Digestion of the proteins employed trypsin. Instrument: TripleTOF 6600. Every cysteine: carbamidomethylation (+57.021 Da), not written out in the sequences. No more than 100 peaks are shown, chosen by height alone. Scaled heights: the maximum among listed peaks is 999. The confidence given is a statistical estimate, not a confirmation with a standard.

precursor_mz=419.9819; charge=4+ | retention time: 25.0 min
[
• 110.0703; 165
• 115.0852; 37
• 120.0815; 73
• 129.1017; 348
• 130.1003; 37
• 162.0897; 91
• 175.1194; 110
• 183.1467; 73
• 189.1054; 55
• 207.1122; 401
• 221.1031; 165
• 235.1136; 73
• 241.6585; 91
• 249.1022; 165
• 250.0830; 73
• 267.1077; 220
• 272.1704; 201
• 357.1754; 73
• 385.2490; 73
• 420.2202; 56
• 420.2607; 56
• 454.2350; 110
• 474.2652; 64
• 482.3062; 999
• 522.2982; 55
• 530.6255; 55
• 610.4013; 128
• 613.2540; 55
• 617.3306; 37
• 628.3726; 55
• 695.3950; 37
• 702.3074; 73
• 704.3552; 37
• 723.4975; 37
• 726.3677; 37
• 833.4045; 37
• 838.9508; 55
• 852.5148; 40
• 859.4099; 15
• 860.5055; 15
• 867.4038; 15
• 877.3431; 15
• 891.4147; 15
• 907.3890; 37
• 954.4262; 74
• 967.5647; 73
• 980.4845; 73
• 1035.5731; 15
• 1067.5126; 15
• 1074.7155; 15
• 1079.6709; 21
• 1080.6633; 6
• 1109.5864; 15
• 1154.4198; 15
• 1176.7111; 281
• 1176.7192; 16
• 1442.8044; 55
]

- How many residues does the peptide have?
  Peptide length = 14 residues.

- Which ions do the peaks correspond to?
  175.12: y1
272.17: y2
385.25: y3
482.31: y4
241.66: y4++
610.40: y5
723.50: y6
852.51: y7
1079.67: y9
1176.71: y10
1442.80: y12
530.63: y13+++
954.43: b8
1067.51: b9
207.11: a2
838.95: prec++
267.11: int(EH)
357.18: int(LNE)
110.07: H immonium
120.08: F immonium

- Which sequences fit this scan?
  SFEHPLNELKPIPR - very strong